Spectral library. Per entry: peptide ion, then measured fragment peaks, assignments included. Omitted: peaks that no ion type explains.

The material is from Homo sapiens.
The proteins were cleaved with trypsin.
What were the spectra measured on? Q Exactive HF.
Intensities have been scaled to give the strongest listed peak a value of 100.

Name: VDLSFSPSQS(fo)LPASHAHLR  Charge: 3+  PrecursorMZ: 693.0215
1428.723;7 <y13>
1331.690;10 <y12>
1244.644;6 <y11>
1189.553;5 <b11>
1116.588;20 <y10>
1098.578;5 <y10-18>
1001.563;9 <y9>
888.479;100 <y8>
875.439;11 <y16^2>
832.428;9 <y15^2 iso1>
831.919;5 <y15^2>
791.424;6 <y7>
758.383;25 <y14^2>
720.388;9 <y6>
714.870;46 <y13^2>
666.345;7 <y12^2>
633.358;9 <y5>
496.302;13 <y4>
444.745;6 <y8^2>
425.261;12 <y3>
415.219;6 <b4>
397.207;11 <b4-18>
328.188;10 <b3>
322.141;6 <internal SFS>
313.150;11 <internal PSQ>
304.132;5 <internal SFS-18>
295.139;10 <internal PSQ-18>
288.202;10 <y2>
235.107;12 <internal SF>
215.103;33 <b2>
207.112;10 <internal SF-28>
201.124;16 <internal LS>
187.107;18 <a2>
185.093;8 <internal SP>
175.119;21 <y1>
173.129;6 <internal LS-28>
169.097;10 <internal PA>
157.098;6 <internal SP-28>
Conf.: strong, 90%

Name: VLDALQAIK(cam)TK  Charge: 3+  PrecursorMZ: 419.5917
858.543;11 <y7>
745.455;35 <y6>
728.432;36 <y6-17>
727.446;7 <y6-18>
617.398;75 <y5>
599.380;12 <y5-18>
546.363;31 <y4>
522.804;6 <y9^2>
512.307;6 <b5>
433.276;41 <y3>
413.238;6 <internal LDAL>
399.225;18 <b4>
364.723;6 <y6-17^2>
328.187;13 <b3>
313.187;10 <internal ALQ>
300.155;49 <internal LDA>
248.161;15 <y2>
213.160;25 <b2>
185.165;100 <a2>
147.113;23 <y1>
130.086;11 <y1-17>
129.102;20 <y1-18>
101.071;24 <Imm-Q>
Conf.: strong, 90%